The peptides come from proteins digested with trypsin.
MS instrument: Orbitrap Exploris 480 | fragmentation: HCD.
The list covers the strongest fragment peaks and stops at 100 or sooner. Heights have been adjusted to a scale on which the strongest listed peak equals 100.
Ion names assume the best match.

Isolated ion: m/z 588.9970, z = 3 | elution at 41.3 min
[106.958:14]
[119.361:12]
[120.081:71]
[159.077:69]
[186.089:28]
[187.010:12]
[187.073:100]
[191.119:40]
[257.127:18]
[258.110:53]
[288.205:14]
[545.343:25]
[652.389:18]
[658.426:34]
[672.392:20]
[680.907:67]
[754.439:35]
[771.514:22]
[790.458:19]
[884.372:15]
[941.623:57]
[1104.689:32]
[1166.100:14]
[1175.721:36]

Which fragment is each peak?
y2 = 288.205 | y4 = 545.343 | y5 = 658.426 | y6 = 771.514 | y8 = 941.623 | y9 = 1104.689 | y10 = 1175.721 | y11(2+) = 652.389 | y12(2+) = 680.907 | y13(2+) = 754.439 | b2 = 187.073 | b3 = 258.110 | y12-NH3(2+) = 672.392 | a2 = 159.077 | internal GQ = 186.089 | internal GQA = 257.127 | Imm-F = 120.081

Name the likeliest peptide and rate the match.
DAAFGQAYGLLIKELR
Est. probability: 0.99
Alternatives: n/a

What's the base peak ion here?
You are looking at b2 at m/z 187.073, which corresponds to the first 2 residues (DA), charge 1+.

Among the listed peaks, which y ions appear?
y2, y4, y5, y6, y8, y9, y10, y11, y12 and y13.

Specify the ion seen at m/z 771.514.
The ion y6 accounts for m/z 771.514: the last 6 residues (LIKELR), charge 1+.

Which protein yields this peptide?
Thiol peroxidase (C3Y92_17905, A0A4P6HS53, Solidesulfovibrio carbinolicus), residues 115 to 130.